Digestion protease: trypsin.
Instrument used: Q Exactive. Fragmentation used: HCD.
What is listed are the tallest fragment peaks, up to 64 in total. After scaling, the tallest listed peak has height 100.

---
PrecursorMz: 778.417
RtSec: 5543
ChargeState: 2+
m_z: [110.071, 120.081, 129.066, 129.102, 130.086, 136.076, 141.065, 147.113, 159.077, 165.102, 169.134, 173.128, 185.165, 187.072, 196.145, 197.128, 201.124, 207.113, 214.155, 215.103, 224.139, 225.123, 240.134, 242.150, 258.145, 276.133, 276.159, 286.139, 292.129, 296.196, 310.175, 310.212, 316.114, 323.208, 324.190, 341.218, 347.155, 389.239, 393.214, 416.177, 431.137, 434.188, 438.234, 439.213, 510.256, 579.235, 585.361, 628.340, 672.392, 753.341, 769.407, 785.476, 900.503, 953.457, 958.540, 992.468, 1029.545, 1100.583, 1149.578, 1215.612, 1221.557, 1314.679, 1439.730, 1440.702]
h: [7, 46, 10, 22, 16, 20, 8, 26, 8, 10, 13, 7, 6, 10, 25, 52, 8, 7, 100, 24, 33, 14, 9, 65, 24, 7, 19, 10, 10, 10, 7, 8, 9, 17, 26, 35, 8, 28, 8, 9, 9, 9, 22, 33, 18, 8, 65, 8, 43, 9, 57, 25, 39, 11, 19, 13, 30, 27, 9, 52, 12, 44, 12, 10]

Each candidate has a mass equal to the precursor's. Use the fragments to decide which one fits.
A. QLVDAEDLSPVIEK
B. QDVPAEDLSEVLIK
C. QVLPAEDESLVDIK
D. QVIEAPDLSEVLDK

A

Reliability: very strong
Fragment ions: {"y(1)-H2O": 129.102, "y(1)-NH3": 130.086, "y(1)": 147.113, "internal-DA-CO": 159.077, "internal-PV-CO": 169.134, "internal-LS-CO": 173.128, "internal-DA": 187.072, "internal-PV": 197.128, "internal-LS": 201.124, "a(2)": 214.155, "internal-VD": 215.103, "b(2)-H2O": 224.139, "b(2)-NH3": 225.123, "b(2)": 242.150, "y(2)-H2O": 258.145, "y(2)": 276.159, "internal-VDA": 286.139, "internal-PVI": 310.212, "internal-DAE": 316.114, "b(3)-H2O": 323.208, "b(3)-NH3": 324.190, "b(3)": 341.218, "y(3)": 389.239, "internal-DAED": 431.137, "b(4)-H2O": 438.234, "b(5)-NH3": 510.256, "y(5)": 585.361, "y(6)": 672.392, "b(7)-H2O": 753.341, "prec-H2O^2": 769.407, "y(7)": 785.476, "y(8)": 900.503, "b(9)-H2O": 953.457, "y(9)": 1029.545, "y(10)": 1100.583, "b(11)-H2O": 1149.578, "y(11)": 1215.612, "y(12)": 1314.679}